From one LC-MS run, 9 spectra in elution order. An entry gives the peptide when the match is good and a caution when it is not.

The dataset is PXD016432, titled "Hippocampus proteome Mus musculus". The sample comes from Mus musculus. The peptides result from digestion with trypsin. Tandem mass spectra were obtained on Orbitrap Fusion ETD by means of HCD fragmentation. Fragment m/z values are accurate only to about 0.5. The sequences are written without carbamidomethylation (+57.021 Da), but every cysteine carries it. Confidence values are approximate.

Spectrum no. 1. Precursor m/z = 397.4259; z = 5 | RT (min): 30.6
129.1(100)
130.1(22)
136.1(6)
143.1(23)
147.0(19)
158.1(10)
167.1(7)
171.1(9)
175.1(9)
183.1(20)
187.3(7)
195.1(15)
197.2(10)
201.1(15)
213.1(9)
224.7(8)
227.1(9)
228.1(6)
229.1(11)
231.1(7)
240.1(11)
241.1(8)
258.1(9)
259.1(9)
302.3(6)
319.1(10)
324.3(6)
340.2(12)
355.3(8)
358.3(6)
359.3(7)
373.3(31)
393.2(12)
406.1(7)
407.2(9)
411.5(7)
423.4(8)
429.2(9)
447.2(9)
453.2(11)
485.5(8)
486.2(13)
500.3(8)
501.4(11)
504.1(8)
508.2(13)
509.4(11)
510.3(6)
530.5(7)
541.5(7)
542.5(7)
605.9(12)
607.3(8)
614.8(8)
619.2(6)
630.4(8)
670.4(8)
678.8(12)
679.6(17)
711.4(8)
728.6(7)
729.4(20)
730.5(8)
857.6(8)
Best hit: VEEVAVKEEIKVEKPEK, probability 0.99
Identified fragments:
| m/z | ion |
|---|---|
| 147.0 | y_1 |
| 373.3 | y_3 |
| 187.3 | y_3²⁺ |
| 501.4 | y_4 |
| 630.4 | y_5 |
| 729.4 | y_6 |
| 857.6 | y_7 |
| 614.8 | y_10²⁺ |
| 678.8 | y_11²⁺ |
| 453.2 | y_11³⁺ |
| 728.6 | y_12²⁺ |
| 229.1 | b_2 |
| 358.3 | b_3 |
| 129.1 | y_1-H2O |
| 258.1 | y_2-H2O |
| 259.1 | y_2-NH3 |
| 355.3 | y_3-H2O |
| 711.4 | y_6-H2O |
| 340.2 | b_3-H2O |
| 201.1 | a_2 |
| 500.3 | a_5 |
| 429.2 | y_7²⁺ or a_4 |
| 486.2 | y_8²⁺ or y_12³⁺ |
| 730.5 | y_6+i |

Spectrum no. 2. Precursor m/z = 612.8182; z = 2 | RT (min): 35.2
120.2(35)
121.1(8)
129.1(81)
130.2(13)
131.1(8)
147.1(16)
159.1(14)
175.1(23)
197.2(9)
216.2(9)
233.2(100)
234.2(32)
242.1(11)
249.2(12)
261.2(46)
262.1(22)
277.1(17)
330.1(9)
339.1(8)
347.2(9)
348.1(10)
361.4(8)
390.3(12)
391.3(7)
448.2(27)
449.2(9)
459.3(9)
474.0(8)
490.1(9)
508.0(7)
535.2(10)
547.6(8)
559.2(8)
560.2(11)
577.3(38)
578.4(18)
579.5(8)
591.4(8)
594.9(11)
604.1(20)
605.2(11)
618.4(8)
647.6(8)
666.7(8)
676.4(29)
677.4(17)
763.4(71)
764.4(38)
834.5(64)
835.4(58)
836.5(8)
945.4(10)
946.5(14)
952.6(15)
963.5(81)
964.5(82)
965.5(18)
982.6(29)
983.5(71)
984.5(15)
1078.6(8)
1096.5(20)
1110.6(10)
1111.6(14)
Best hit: KIGYWSEVDK, probability 0.99
Identified fragments:
| m/z | ion |
|---|---|
| 147.1 | y_1 |
| 262.1 | y_2 |
| 577.3 | y_5 |
| 763.4 | y_6 |
| 983.5 | y_8 |
| 1096.5 | y_9 |
| 242.1 | b_2 |
| 963.5 | b_8 |
| 129.1 | y_1-H2O |
| 945.4 | b_8-H2O |
| 946.5 | b_8-NH3 |
| 604.1 | precursor-H2O²⁺ |
| 159.1 | imm W |
| 578.4 | y_5+i |
| 764.4 | y_6+i |
| 984.5 | y_8+i |

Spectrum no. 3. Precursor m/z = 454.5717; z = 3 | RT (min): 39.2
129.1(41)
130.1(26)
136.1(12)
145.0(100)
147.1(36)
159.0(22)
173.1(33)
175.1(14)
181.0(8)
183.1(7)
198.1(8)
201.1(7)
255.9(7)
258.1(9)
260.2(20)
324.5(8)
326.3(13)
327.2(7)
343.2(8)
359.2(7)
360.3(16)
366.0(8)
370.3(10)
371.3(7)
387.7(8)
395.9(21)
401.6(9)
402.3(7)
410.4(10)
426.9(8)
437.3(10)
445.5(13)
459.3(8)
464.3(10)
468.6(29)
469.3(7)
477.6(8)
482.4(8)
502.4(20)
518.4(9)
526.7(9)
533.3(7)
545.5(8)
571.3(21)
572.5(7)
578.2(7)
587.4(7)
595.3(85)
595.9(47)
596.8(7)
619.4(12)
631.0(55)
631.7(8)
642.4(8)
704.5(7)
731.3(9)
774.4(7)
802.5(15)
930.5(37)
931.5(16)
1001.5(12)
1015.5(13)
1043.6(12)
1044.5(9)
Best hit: unassigned

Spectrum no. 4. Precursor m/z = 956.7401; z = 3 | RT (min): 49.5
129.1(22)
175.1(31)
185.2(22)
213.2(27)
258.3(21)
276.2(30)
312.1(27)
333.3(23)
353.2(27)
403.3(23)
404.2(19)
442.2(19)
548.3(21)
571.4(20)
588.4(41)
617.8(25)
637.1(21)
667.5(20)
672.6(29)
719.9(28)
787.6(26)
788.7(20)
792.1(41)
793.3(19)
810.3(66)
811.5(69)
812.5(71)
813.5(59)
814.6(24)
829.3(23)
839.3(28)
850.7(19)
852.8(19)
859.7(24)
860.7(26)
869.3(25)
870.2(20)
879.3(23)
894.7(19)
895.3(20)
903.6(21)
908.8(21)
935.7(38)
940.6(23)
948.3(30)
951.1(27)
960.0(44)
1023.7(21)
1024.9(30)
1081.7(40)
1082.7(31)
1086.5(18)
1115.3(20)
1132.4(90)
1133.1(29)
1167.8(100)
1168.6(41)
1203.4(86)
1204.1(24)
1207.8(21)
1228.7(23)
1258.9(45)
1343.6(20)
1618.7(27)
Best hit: MGFQAATDEEAVGFAHCDDLDFEHR, probability 0.99
Identified fragments:
| m/z | ion |
|---|---|
| 175.1 | y_1 |
| 312.1 | y_2 |
| 588.4 | y_4 |
| 1343.6 | y_10 |
| 672.6 | y_10²⁺ |
| 1618.7 | y_13 |
| 810.3 | y_13²⁺ |
| 859.7 | y_14²⁺ |
| 895.3 | y_15²⁺ |
| 1081.7 | y_18²⁺ |
| 1132.4 | y_19²⁺ |
| 1167.8 | y_20²⁺ |
| 1203.4 | y_21²⁺ |
| 571.4 | y_4-NH3 |

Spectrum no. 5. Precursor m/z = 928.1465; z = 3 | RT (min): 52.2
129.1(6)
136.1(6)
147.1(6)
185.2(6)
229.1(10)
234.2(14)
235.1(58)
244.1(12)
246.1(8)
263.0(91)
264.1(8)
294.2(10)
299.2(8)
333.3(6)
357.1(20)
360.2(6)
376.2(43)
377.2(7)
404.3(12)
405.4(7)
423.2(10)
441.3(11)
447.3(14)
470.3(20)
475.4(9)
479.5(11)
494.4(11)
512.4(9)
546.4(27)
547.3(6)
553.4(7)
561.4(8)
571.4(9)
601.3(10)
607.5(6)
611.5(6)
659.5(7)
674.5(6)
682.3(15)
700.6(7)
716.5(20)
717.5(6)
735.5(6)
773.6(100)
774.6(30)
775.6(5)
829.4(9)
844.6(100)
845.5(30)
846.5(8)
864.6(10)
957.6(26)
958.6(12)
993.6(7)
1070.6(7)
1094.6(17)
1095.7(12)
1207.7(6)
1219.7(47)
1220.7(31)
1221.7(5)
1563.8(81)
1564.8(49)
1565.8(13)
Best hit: no confident match

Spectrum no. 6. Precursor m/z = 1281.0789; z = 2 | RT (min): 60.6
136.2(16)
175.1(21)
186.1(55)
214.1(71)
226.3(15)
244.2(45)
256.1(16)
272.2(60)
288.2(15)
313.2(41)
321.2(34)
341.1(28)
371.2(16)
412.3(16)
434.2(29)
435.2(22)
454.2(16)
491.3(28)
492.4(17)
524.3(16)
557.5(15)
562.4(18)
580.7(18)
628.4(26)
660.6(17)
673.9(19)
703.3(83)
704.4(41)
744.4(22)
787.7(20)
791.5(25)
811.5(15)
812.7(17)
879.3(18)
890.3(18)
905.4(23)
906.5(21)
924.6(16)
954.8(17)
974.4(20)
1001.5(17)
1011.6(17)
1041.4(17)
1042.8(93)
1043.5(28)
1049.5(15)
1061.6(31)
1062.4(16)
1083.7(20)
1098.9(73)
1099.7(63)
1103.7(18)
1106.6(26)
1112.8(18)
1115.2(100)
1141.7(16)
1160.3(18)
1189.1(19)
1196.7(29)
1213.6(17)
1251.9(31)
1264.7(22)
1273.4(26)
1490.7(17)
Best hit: no reliable match

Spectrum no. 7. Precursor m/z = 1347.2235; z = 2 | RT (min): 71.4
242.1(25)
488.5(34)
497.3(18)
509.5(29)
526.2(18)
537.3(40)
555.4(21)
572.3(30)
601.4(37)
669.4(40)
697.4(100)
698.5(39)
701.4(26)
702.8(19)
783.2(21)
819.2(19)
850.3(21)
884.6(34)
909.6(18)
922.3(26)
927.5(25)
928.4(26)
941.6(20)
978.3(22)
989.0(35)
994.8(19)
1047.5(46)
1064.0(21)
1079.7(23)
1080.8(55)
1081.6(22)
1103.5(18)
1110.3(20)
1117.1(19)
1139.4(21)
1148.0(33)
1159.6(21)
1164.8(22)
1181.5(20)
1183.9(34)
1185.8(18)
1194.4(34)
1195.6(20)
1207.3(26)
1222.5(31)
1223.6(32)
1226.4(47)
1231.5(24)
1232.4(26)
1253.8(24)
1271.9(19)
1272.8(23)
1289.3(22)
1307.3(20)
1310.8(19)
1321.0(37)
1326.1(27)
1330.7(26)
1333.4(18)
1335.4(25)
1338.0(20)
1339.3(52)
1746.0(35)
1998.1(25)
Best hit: GASIAHCPNSNLSLSSGLLNVLEVLK, probability 0.90
Identified fragments:
| m/z | ion |
|---|---|
| 488.5 | y_4 |
| 601.4 | y_5 |
| 927.5 | y_8 |
| 1271.9 | y_12 |
| 850.3 | y_16²⁺ |
| 1148.0 | y_21²⁺ |
| 537.3 | b_6 |
| 697.4 | b_7 |
| 1222.5 | b_12 |
| 909.6 | y_8-H2O |
| 1079.7 | y_10-H2O |
| 1253.8 | y_12-H2O |
| 941.6 | y_18-H2O²⁺ |
| 978.3 | b_10-NH3 |
| 669.4 | a_7 |
| 698.5 | b_7+i |

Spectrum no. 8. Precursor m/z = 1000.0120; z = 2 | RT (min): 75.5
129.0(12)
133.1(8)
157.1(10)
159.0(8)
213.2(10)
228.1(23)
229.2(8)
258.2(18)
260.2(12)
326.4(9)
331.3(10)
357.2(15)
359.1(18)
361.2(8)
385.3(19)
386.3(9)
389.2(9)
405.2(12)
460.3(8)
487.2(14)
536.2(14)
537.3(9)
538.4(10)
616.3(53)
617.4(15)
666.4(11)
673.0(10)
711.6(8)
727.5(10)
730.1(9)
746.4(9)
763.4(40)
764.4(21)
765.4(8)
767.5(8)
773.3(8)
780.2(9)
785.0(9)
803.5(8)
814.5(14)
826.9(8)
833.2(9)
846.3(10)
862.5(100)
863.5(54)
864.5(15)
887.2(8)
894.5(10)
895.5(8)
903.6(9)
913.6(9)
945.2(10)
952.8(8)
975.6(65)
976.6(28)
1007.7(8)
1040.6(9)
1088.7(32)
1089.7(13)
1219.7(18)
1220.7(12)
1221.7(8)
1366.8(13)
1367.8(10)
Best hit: no peptide assigned

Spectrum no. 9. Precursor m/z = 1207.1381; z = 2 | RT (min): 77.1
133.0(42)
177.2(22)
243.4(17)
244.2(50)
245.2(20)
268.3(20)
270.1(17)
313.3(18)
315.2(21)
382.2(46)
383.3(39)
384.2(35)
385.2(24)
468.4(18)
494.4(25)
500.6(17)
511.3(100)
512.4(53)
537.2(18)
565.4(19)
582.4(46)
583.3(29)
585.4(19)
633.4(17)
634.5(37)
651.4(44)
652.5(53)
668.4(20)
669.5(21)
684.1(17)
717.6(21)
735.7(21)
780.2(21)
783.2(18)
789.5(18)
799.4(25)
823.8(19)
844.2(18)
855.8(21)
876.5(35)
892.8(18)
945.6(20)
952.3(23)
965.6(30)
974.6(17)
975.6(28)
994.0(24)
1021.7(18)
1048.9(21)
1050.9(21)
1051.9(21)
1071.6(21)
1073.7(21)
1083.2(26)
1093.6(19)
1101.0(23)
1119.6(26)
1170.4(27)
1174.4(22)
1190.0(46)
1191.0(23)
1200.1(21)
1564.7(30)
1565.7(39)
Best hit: unknown